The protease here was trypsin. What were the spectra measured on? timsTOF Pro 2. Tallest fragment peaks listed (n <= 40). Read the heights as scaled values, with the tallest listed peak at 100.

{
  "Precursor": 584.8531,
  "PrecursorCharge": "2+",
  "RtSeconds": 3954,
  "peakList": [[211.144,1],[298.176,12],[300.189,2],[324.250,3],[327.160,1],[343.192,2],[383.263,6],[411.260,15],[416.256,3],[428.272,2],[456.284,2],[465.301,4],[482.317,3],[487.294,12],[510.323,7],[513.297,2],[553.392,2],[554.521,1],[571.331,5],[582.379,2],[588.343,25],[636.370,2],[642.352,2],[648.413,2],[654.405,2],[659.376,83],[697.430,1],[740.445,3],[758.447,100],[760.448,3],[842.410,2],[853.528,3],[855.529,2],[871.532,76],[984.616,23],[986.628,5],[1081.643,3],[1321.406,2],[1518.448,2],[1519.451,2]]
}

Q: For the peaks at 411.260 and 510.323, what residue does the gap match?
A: The separation is 99.063, consistent with valine (V) at residue mass 99.068.

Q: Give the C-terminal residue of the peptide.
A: It is arginine (R).

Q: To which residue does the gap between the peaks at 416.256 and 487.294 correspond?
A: Gap of 71.038 observed, consistent with residue mass 71.037 for alanine (A).

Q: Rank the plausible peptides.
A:
- SPILVATAVAAR, probability 99%

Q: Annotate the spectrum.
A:
211.144  int(PI)
298.176  b3
383.263  a4
411.260  b4
416.256  y4
487.294  y5
510.323  b5
571.331  y6-NH3
588.343  y6
642.352  y7-NH3
659.376  y7
740.445  y8-H2O
758.447  y8
853.528  y9-H2O
871.532  y9
984.616  y10

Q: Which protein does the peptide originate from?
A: ATP-dependent RNA helicase DDX3X (DDX3X, O00571), residues 492 to 503; number of other genes with the same peptide: 1.

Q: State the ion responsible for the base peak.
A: The identity of the m/z 758.447 peak is y8: the last 8 residues (VATAVAAR), charge 1+.